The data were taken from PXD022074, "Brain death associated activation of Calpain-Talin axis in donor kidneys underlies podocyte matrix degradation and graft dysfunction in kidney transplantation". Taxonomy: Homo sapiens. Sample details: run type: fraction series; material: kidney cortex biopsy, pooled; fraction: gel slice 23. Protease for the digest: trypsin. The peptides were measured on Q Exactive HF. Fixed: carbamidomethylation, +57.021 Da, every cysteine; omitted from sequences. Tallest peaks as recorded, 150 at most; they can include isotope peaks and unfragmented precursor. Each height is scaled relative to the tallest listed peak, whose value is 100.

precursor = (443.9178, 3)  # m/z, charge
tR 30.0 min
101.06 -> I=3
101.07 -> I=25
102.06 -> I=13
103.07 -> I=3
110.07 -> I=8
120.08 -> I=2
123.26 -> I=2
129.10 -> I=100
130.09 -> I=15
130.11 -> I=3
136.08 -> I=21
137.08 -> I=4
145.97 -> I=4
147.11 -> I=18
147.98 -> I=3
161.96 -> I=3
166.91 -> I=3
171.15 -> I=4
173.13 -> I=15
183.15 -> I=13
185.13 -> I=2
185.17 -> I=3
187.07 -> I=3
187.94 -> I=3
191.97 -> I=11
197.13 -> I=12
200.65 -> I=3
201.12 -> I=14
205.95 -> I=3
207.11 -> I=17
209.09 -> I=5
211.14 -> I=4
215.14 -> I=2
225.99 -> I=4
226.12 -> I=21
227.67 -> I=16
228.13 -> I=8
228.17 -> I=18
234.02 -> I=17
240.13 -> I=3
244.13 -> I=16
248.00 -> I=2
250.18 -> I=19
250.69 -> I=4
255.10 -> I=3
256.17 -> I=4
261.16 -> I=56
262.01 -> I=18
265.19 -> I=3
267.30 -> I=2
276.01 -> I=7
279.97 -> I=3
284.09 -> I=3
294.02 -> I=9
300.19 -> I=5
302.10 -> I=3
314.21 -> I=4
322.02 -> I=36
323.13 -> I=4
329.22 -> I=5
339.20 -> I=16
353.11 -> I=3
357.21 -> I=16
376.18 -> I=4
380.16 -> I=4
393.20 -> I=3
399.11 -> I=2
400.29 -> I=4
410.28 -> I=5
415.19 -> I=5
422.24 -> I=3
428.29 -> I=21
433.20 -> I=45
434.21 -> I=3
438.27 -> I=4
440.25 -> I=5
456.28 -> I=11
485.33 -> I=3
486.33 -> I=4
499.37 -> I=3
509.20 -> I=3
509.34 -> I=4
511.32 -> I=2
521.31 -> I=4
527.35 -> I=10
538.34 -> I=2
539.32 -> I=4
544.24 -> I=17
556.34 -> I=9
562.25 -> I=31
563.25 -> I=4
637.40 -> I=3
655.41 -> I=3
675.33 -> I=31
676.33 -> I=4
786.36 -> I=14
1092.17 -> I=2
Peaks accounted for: immonium Q at 101.07, immonium E at 102.06, y1-H2O at 129.10, y1-NH3 at 130.09, y1-H2O 13C at 130.11, y1 at 147.11, b2-NH3 at 211.14, b2 at 228.17, y2-NH3 at 244.13, y2 at 261.16, internal EGD-H2O at 284.09, internal TVV at 300.19, internal EGD at 302.10, b3 at 329.22, y3 at 376.18, y7-H2O++ at 393.20, a4 at 400.29, b4-H2O at 410.28, y4-H2O at 415.19, b4 at 428.29, y4 at 433.20, y4 13C at 434.21, b5-H2O at 509.34, b5 at 527.35, y5-H2O at 544.24, y5 at 562.25, y5 13C at 563.25, b6-H2O at 637.40, b6 at 655.41, y6 at 675.33, y6 13C at 676.33, y7-NH3 at 786.36
Best match: VKTVVQLEGDNK
Posterior probability: 0.99
Molecular formula: C57H100N16O20; Calculated monoisotopic mass: 1328.7300 Da; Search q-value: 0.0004